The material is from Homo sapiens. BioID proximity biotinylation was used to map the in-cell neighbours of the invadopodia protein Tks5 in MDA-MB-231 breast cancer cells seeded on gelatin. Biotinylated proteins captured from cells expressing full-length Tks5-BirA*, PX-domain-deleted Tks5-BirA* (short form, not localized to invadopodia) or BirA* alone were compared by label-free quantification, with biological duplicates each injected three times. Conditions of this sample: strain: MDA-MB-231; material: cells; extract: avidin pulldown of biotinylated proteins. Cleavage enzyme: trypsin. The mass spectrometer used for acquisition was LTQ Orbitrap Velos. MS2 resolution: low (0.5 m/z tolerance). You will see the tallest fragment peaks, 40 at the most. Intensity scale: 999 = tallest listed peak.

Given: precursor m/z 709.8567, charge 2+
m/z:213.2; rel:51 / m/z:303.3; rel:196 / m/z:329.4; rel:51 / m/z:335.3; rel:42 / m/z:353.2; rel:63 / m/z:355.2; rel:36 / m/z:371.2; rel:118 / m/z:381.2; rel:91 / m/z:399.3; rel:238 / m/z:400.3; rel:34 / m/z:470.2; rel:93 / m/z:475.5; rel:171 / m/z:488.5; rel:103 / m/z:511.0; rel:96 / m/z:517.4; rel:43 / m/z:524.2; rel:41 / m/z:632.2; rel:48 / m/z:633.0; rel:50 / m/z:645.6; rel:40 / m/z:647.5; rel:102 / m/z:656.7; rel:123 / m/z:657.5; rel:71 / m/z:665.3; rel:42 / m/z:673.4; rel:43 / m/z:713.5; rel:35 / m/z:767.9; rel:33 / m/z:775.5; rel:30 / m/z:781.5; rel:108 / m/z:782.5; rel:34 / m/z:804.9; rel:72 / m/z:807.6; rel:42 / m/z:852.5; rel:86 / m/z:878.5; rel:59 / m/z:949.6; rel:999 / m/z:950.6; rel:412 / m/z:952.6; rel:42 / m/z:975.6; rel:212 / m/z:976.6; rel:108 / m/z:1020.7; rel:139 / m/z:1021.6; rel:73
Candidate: (+26)-EGWAPASYIDKR (confidence 0.85)
PTMs: an acetaldehyde adduct on the N-terminus
Calculated mass: 1417.6990 Da
Mass error: -0.1 ppm
Explained intensity: 65%
Backbone bonds with an ion: 6 of 11
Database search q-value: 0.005
Source protein: SH3 and PX domain-containing protein 2A (SH3PXD2A, Q5TCZ1)
Location: 494-505
Species: Homo sapiens
Neutral mass: 1417.699 Da
Stretches of unproven order: E1-G2, S7-D10, K11-R12
Fragment assignments: 213.2 is b2; 303.3 is y2; 371.2 is a3; 381.2 is b3-H2O; 399.3 is b3; 470.2 is b4; 475.5 is y8²⁺; 511.0 is y9²⁺; 781.5 is y6; 782.5 is y6 M+1; 852.5 is y7; 949.6 is y8; 950.6 is y8 M+1; 1020.7 is y9; 1021.6 is y9 M+1